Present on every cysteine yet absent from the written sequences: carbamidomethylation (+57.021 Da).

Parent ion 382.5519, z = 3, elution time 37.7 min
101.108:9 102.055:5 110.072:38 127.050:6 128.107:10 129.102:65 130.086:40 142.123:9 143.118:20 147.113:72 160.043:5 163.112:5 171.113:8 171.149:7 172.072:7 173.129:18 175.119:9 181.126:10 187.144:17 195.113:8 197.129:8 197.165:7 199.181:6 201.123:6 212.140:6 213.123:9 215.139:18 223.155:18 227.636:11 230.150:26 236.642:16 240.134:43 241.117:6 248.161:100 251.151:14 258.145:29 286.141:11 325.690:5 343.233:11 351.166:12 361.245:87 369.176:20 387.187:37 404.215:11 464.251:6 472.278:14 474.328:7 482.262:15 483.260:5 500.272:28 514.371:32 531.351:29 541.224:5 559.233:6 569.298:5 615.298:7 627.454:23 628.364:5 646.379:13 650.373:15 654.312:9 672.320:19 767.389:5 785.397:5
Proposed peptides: {"KEEIDGLLTK": 0.98}
PTMs: none
Formula: C50H88N12O18
Monoisotopic mass: 1144.6340 Da
Intensity explained: 70%
Backbone bonds with an ion: 8 of 9
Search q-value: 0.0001
Order not fixed by the main ion series: K1-E2
What each peak is: 101.108 a1 | 102.055 imm. E | 129.102 y1-H2O | 130.086 y1-NH3 | 143.118 internal-GL-CO | 147.113 y1 | 171.113 internal-GL | 181.126 y3^2 | 187.144 internal-LT-CO | 197.129 internal-LT-H2O | 215.139 internal-LT | 230.150 a2 | 240.134 b2-H2O | 241.117 b2-NH3 | 248.161 y2 | 258.145 b2 | 286.141 internal-IDG | 343.233 y3-H2O | 361.245 y3 | 369.176 b3-H2O | 387.187 b3 | 472.278 a4 | 474.328 y4 | 482.262 b4-H2O | 500.272 b4 | 531.351 y5 | 615.298 b5 | 628.364 y6-H2O | 646.379 y6 | 654.312 b6-H2O | 672.320 b6 | 767.389 b7-H2O | 785.397 b7

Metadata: Proteins were digested with trypsin. Instrument: Q Exactive (fragmentation by HCD).